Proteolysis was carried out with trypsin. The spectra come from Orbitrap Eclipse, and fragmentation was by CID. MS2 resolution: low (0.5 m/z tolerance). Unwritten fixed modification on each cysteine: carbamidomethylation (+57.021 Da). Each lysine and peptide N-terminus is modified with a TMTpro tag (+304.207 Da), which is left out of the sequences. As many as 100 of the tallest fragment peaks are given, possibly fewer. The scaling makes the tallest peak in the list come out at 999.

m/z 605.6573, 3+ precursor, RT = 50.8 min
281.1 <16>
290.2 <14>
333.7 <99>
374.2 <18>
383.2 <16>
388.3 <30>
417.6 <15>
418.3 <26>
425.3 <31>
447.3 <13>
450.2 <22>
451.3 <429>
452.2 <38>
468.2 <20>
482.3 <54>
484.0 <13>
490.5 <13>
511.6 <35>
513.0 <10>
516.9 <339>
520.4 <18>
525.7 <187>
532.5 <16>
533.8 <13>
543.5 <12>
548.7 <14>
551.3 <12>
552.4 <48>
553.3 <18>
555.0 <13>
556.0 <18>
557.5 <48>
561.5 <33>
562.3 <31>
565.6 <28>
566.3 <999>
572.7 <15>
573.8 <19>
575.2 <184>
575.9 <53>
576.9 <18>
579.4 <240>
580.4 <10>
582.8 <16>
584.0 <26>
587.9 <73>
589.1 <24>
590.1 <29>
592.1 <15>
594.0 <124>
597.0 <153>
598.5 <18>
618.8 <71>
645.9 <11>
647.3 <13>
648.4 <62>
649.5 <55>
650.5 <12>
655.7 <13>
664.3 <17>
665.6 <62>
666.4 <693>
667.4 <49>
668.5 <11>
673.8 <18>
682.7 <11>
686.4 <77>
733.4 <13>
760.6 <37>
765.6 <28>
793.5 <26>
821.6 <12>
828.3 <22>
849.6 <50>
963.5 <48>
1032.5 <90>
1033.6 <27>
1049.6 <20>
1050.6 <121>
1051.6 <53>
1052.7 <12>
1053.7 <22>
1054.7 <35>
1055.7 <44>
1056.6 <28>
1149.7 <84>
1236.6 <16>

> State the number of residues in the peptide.
10 residues in total.

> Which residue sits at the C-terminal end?
K (lysine).

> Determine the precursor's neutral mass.
1813.950 Da, calculated as (m/z − 1.00728) × 3.

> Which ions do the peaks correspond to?
451.3 is y1+, 579.4 is y2+, 666.4 is y3+, 333.7 is y3++, 765.6 is y4+, 565.6 is y7++, 468.2 is b1+, 686.4 is b3+, 849.6 is b4+, 963.5 is b5+, 482.3 is b5++, 1050.6 is b6+, 525.7 is b6++, 1149.7 is b7+, 575.2 is b7++, 618.8 is b8++, 561.5 is y2-H2O+, 648.4 is y3-H2O+, 1032.5 is b6-H2O+, 516.9 is b6-H2O++, 566.3 is b7-H2O++, 452.2 is y1+ isotope, 580.4 is y2+ isotope, 667.4 is y3+ isotope, 1033.6 is b6-H2O+ isotope, 1051.6 is b6+ isotope

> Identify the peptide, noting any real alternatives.
1) YSMYNSVSQK: near certain